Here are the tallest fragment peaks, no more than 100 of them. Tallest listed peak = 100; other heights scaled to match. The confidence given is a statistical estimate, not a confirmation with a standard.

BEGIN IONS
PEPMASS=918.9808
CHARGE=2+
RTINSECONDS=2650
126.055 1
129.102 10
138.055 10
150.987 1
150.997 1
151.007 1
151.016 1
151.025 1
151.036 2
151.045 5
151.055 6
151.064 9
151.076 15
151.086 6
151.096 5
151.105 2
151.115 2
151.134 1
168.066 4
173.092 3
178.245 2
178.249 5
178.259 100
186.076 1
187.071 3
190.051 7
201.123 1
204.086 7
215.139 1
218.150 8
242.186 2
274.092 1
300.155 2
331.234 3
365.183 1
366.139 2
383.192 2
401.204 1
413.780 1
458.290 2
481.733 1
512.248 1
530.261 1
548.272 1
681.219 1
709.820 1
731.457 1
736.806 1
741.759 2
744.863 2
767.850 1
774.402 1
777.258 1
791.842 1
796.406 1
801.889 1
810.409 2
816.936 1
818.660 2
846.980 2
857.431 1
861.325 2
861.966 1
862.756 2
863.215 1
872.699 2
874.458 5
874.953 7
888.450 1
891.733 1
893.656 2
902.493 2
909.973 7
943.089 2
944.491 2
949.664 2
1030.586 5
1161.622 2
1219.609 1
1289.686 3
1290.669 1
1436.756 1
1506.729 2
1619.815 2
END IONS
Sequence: EGLTFQMKKNAEELKA
Posterior probability: 99%
PTMs: none | Error: +1.0 ppm | Share of listed intensity explained: 21% | Backbone bonds with an ion: 11 of 15 | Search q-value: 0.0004 | From protein: Apolipoprotein A-IV (APOA4, P06727) | Position in protein: 239-254
Peak identities: 218.150 y2, 331.234 y3, 774.402 y7, 902.493 y8, 1030.586 y9, 1161.622 y10, 1289.686 y11, 1436.756 y12, 187.071 b2, 300.155 b3, 401.204 b4, 548.272 b5, 1506.729 b13, 1619.815 b14, 810.409 b14 2+, 874.458 b15 2+, 201.123 y2-NH3, 816.936 y14-H2O 2+, 383.192 b4-H2O, 530.261 b5-H2O, 744.863 b13-H2O 2+, 801.889 b14-NH3 2+, 909.973 p-H2O 2+, 874.953 b15 2+ isotope

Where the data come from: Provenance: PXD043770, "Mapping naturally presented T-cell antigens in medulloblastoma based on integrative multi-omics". Species: Homo sapiens. The sample: material: brain tumor tissue; clinical group: medulloblastoma; extract: HLA class II immunoprecipitation (Tü39 and L243). These are peptides measured without any protease digest. Spectra from Orbitrap Fusion Lumos, fragmentation method HCD.